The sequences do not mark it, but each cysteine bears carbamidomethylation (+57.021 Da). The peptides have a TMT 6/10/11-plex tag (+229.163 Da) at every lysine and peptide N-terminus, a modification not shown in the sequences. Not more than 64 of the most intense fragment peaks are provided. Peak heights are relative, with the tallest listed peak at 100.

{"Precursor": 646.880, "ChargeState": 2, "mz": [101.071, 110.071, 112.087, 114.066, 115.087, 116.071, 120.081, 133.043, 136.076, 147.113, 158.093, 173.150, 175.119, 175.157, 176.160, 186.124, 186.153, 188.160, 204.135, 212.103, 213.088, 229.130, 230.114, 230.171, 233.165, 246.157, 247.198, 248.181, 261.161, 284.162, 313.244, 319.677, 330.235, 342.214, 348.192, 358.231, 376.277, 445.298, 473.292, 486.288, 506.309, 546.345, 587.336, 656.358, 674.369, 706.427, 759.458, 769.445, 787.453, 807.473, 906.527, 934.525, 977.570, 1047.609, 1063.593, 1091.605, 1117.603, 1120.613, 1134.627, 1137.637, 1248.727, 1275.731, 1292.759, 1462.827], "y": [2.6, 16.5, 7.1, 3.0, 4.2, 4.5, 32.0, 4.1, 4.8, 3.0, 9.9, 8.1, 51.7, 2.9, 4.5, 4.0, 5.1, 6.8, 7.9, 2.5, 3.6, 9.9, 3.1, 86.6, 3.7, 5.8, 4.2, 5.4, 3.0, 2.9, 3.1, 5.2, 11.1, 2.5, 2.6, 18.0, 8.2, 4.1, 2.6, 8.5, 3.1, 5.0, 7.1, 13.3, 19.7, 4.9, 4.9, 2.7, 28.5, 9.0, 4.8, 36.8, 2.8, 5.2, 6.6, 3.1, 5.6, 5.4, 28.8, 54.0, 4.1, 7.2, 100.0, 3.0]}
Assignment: QQTSLFIAR
How sure: 0.99
PTMs: only the fixed ones | Molecular formula: C55[13C]4H98N15[15N]O16 | Calculated monoisotopic mass: 1291.7451 Da | Intensity explained: 66% | Source protein: Cytoskeleton-associated protein 5 (CKAP5, Q14008) | Measured neutral mass: 1291.745 Da
Labelled peaks: Q immonium at 101.071, R-17 immonium at 112.087, F immonium at 120.081, y1-17 at 158.093, y1 at 175.119, y2-17 at 229.130, whole tag at 230.171, y2 at 246.157, a1 at 330.235, y3-17 at 342.214, int. SLF at 348.192, b1 at 358.231, b2 at 486.288, y4 at 506.309, b3 at 587.336, b4-18 at 656.358, b4 at 674.369, y6 at 706.427, a5 at 759.458, b5-18 at 769.445, b5 at 787.453, y7 at 807.473, a6 at 906.527, b6 at 934.525, b7 at 1047.609, parent at 1292.759

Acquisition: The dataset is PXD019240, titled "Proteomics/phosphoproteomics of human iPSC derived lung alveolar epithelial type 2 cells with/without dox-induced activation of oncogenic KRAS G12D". Sample from Homo sapiens. The sample: strain: iPSC line with NKX2-1 GFP and SFTPC tdTomato reporters; material: iPSC-derived alveolar epithelial type 2 cells; genotype: doxycycline-inducible KRAS G12D in AAVS1; extract: whole proteome; tmt mix: doxycycline vs vehicle. Enzymatic digestion was performed using trypsin. These spectra were measured on Q Exactive HF-X. Charge deconvolution was applied to those fragments whose charge was readable.